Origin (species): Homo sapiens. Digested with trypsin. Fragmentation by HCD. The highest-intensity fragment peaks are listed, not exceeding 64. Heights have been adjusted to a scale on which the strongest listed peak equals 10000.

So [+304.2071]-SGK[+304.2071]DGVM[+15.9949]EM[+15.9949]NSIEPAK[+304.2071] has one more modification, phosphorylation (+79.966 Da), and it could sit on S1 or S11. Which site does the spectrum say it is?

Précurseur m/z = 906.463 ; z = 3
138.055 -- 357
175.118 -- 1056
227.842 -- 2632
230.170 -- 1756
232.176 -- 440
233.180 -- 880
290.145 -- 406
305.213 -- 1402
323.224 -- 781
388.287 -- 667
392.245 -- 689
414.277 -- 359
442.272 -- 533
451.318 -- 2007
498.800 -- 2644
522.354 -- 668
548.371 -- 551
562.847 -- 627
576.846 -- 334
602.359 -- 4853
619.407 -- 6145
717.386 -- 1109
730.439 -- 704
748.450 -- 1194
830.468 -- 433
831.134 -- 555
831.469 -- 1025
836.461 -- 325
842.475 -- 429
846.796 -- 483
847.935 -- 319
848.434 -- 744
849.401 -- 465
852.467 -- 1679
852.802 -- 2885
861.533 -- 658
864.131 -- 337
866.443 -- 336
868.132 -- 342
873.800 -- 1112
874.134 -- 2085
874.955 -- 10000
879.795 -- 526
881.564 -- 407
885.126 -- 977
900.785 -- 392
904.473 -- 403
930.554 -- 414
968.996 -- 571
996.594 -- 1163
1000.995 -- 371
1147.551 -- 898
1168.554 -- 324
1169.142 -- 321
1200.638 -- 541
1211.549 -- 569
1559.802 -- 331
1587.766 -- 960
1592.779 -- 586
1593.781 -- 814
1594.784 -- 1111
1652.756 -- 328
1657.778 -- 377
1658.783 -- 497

Assigned site S11: [+304.2071]-SGK[+304.2071]DGVM[+15.9949]EM[+15.9949]NS[+79.9663]IEPAK[+304.2071]. Evidence: b1 at 392.245, b4(2+) at 498.800 and b4 at 996.594. Fits S11. Does not fit S1.

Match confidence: very high, 99%
Peak identities: tag ion at 305.213, b1 at 392.245, y1 at 451.318, b4(2+) at 498.800, y2 at 522.354, b6(2+) at 576.846, y3 at 619.407, y4-H2O at 730.439, y4 at 748.450, y5 at 861.533, precursor-H3PO4(3+) at 873.800, precursor-H3PO4(3+) M+1 at 874.134, b3 at 881.564, precursor-CH4SO(3+) at 885.126, precursor-NH3(3+) at 900.785, y6-H3PO4 at 930.554, b4 at 996.594, b13-H3PO4(2+) at 1000.995, y12-CH4SO at 1657.778, y12-CH4SO M+1 at 1658.783